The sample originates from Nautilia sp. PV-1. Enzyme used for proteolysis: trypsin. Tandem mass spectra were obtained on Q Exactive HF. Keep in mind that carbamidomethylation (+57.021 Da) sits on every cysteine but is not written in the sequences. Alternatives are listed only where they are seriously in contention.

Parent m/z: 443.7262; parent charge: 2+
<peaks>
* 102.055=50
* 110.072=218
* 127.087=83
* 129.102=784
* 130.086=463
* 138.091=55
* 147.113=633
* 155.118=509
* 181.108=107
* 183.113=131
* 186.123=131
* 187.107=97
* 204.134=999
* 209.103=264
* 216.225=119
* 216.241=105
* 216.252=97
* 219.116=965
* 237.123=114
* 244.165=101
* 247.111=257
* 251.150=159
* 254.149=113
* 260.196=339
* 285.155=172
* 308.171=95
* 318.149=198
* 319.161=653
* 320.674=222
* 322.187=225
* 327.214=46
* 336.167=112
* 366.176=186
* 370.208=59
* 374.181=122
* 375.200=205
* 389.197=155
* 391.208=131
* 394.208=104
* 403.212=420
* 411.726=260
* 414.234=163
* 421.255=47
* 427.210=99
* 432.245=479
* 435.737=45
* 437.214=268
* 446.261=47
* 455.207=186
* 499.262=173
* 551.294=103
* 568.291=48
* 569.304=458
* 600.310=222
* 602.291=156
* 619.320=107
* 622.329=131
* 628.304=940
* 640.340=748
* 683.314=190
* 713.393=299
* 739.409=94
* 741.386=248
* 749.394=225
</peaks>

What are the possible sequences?
1) M(+15.99)VAHLN(+0.98)GK [high]

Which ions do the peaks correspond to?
{"110.072": "imm(H)", "129.102": "y1-H2O", "130.086": "y1-NH3", "147.113": "y1", "181.108": "int AH-CO", "183.113": "b2-CH4SO", "186.123": "y2-H2O", "187.107": "y2-NH3", "204.134": "y2", "209.103": "int AH", "219.116": "a2", "247.111": "b2", "251.150": "int HL", "254.149": "b3-CH4SO", "285.155": "y5(2+)", "308.171": "int VAH", "318.149": "b3", "319.161": "y3", "320.674": "y6(2+)", "322.187": "int AHL", "366.176": "int HLN(+0.98)", "370.208": "y7(2+)", "391.208": "b4-CH4SO", "411.726": "p-CH4SO(2+)", "414.234": "y4-H2O", "421.255": "int VAHL", "427.210": "a4", "432.245": "y4", "437.214": "int AHLN(+0.98)", "455.207": "b4", "568.291": "b5", "569.304": "y5", "619.320": "b6-CH4SO", "640.340": "y6", "683.314": "b6", "739.409": "y7"}

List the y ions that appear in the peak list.
y1, y2, y3, y4, y5, y6 and y7.

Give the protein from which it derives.
Glutamine synthetase (glnA, B9L8G1, Nautilia profundicola), residues 246 to 253.

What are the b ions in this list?
b2, b3, b4, b5 and b6.